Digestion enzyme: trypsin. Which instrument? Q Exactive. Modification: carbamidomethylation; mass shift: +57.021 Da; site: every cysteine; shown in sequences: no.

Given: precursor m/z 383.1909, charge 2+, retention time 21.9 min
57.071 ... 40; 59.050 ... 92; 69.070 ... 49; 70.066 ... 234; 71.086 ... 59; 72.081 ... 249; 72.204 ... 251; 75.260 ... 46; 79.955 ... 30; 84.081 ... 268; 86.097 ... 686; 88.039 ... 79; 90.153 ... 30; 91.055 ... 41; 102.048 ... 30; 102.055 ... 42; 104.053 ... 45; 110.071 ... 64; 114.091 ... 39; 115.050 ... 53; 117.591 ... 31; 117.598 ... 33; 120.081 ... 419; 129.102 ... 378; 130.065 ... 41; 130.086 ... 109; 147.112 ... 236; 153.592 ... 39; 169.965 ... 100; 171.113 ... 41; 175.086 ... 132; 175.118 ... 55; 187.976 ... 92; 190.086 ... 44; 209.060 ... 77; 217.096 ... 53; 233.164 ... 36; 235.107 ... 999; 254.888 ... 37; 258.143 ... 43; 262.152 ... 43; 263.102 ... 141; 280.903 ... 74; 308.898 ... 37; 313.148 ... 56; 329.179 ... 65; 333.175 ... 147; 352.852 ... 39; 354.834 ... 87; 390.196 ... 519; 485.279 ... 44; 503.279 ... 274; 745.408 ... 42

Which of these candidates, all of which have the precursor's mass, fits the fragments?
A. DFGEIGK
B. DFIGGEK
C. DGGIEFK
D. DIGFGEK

Select B (DFIGGEK). The b and y ion matches total 3 for A, 5 for B, 1 for C and 2 for D.

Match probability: 0.99
Annotated peaks: 147.112 is y(1); 333.175 is y(3); 390.196 is y(4); 503.279 is y(5); 263.102 is b(2); 129.102 is y(1)-H2O; 130.086 is y(1)-NH3; 258.143 is y(2)-H2O; 88.039 is a(1); 235.107 is a(2); 115.050 is GG internal; 171.113 is IG internal; 84.081 is imm. K-NH3; 86.097 is imm. L/I; 102.055 is imm. E; 120.081 is imm. F